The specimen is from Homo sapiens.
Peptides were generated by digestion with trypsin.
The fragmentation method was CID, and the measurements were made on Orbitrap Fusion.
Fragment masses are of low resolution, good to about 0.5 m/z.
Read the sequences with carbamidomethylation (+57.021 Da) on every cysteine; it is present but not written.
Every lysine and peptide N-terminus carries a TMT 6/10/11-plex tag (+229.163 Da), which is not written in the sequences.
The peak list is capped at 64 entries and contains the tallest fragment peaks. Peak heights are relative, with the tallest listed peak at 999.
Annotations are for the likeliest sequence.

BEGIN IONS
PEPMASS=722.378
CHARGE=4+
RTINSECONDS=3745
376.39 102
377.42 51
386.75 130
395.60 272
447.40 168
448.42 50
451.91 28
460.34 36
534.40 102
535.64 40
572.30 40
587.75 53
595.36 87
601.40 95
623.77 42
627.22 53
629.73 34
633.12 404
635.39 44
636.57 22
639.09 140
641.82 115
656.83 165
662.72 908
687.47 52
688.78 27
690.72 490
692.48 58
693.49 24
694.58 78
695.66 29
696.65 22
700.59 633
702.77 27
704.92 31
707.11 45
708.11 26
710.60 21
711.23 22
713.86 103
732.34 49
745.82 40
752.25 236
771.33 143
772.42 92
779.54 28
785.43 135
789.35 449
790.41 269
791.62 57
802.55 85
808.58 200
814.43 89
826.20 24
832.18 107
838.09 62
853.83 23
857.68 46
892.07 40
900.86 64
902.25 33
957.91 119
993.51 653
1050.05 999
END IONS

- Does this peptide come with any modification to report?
  No modification to report.

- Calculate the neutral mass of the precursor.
  (m/z − 1.00728) × 4 = 2885.483 Da.

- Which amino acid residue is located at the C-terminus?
  The residue is lysine (K).

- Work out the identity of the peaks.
  376.39 is y1 +K; 447.40 is y2 +A; 534.40 is y3 +S; 692.48 is y5 +GT; 789.35 is y6 +P; 395.60 is y6^2; 814.43 is y14^2; 752.25 is b11^2; 957.91 is b15^2; 448.42 is y2 iso1; 693.49 is y5 iso1; 790.41 is y6 iso1

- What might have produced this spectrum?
  SREEDQQASNQPNSIALPGTSAK, probability 99%

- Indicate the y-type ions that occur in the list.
  y1, y2, y3, y5, y6 and y14.